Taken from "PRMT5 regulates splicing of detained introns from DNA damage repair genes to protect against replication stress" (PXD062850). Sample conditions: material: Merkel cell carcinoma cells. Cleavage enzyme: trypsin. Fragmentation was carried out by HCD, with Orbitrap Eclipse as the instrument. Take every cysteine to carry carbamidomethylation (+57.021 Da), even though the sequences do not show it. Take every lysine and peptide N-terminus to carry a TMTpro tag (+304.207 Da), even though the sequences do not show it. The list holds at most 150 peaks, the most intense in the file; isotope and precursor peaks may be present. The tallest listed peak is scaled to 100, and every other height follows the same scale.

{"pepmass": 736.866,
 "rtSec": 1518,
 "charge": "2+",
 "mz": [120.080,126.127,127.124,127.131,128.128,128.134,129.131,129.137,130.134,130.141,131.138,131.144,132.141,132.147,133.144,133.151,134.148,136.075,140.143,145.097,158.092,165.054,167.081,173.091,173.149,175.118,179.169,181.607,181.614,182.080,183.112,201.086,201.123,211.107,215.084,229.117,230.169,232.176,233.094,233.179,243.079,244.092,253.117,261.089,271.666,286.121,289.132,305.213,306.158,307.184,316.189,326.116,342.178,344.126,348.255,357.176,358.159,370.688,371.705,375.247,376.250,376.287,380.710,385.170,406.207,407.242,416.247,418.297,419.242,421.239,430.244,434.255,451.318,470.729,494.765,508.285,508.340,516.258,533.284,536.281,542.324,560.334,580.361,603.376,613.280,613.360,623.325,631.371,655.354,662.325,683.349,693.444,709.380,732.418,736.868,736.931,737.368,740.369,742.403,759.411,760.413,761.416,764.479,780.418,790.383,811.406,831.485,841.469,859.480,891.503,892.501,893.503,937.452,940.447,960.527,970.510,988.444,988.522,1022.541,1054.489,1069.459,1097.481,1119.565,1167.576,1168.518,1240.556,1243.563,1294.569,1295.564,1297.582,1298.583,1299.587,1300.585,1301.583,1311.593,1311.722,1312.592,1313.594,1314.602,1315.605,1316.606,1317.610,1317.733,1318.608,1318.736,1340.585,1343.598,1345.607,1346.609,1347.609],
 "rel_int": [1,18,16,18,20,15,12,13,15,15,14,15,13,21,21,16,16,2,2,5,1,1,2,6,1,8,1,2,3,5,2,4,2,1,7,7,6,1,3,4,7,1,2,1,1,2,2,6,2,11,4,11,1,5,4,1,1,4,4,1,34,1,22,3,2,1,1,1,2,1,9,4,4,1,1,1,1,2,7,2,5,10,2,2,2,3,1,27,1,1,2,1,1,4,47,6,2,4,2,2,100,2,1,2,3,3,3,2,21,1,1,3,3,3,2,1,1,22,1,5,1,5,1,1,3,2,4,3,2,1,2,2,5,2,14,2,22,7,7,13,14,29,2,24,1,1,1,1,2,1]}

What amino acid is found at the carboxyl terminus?
The residue is arginine (R).

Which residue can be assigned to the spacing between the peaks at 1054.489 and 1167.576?
The separation is 113.087, consistent with leucine or isoleucine (L/I) at residue mass 113.084.

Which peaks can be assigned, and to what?
175.118 = y1, 306.158 = y2, 419.242 = y3, 533.284 = y4, 662.325 = y5, 790.383 = y7, 937.452 = y8, 1097.481 = y9, 376.250 = b1, 536.281 = b2, 683.349 = b3, 740.369 = b4, 811.406 = b5, 940.447 = b6, 1054.489 = b7, 1167.576 = b8, 158.092 = y1-NH3, 289.132 = y2-NH3, 516.258 = y4-NH3, 348.255 = a1, 508.285 = a2, 655.354 = a3, 736.868 = prec 2+, 120.080 = immonium F, 305.213 = cleaved tag, 126.127 = reporter ion, 127.124 = reporter ion, 127.131 = reporter ion, 128.128 = reporter ion, 128.134 = reporter ion, 129.131 = reporter ion, 129.137 = reporter ion, 130.134 = reporter ion, 130.141 = reporter ion, 131.138 = reporter ion, 131.144 = reporter ion, 132.141 = reporter ion, 132.147 = reporter ion, 133.144 = reporter ion, 133.151 = reporter ion, 134.148 = reporter ion, 737.368 = prec 2+ 13C

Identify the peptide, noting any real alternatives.
ACFGAENLMR - 0.99

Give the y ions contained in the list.
y1, y2, y3, y4, y5, y7, y8 and y9.

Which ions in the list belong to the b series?
b1, b2, b3, b4, b5, b6, b7 and b8.

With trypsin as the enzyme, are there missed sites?
None present.